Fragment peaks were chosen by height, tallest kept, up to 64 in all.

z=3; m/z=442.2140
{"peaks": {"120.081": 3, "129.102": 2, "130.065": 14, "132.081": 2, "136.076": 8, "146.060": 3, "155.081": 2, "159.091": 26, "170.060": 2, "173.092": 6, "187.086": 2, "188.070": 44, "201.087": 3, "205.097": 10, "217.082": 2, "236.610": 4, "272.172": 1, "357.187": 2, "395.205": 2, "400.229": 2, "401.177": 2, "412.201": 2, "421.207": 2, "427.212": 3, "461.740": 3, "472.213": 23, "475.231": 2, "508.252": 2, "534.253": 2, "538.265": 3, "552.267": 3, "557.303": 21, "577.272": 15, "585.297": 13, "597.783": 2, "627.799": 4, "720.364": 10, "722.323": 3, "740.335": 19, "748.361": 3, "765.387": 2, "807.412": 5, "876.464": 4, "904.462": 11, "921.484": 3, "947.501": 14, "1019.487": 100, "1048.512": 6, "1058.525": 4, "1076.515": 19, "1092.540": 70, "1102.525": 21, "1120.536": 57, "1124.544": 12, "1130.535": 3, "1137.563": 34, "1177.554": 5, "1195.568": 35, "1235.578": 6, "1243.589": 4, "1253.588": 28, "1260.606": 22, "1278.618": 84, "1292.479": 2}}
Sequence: AERDLYRDTW
Probability: 99%
Formula: C58H85N17O19
Calculated mass: 1323.6208 Da
Intensity explained: 59%
Backbone bonds with an ion: 9 of 9
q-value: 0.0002
Protein match: Mitochondrial fission process protein 1 (MTFP1, Q9UDX5)
Taxon: Homo sapiens
Measured neutral mass: 1323.620 Da
Residues whose order the peaks leave open: none
Annotated peaks: Imm-Y at 136.076; Imm-W at 159.091; a2 at 173.092; y1-H2O at 187.086; b2 at 201.087; y1 at 205.097; internal DT at 217.082; b4++ at 236.610; b3 at 357.187; internal ERD at 401.177; y6++ at 427.212; b4 at 472.213; a5 at 557.303; y4 at 577.272; b5 at 585.297; a6 at 720.364; y5-H2O at 722.323; y5 at 740.335; b6 at 748.361; a7 at 876.464; b7 at 904.462; b8 at 1019.487; a9 at 1092.540; b9-H2O at 1102.525; b9 at 1120.536; y8 at 1124.544; y9-H2O at 1235.578; y9 at 1253.588

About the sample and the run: The sample under study is from Homo sapiens. There was no protease digestion in this experiment. MS instrument: Orbitrap Fusion Lumos.